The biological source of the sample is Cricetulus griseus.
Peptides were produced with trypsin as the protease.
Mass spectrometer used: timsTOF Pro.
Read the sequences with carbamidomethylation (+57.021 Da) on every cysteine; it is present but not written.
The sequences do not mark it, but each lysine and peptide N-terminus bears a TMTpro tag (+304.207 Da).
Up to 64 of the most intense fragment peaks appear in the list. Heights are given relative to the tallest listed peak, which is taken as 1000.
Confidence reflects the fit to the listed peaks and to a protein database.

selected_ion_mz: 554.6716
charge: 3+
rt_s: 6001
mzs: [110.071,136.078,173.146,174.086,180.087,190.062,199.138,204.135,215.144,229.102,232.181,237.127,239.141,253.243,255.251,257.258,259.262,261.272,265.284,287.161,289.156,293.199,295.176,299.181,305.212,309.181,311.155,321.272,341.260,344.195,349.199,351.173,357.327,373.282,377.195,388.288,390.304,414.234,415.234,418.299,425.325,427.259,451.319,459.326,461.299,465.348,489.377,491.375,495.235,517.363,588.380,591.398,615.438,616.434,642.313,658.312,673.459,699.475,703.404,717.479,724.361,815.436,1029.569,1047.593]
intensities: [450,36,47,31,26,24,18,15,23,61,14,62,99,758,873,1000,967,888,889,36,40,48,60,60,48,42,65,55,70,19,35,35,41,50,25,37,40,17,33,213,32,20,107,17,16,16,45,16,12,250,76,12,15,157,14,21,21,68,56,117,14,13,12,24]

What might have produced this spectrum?
1) LVVTLEDHK, 99%

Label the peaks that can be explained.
{"451.319": "y1", "588.380": "y2", "703.404": "y3", "418.299": "b1", "517.363": "b2", "616.434": "b3", "717.479": "b4", "815.436": "y4-NH3", "1029.569": "y6-NH3", "699.475": "b4-H2O", "390.304": "a1", "489.377": "a2", "110.071": "immonium H", "305.212": "whole tag"}

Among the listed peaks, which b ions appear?
b1, b2, b3 and b4.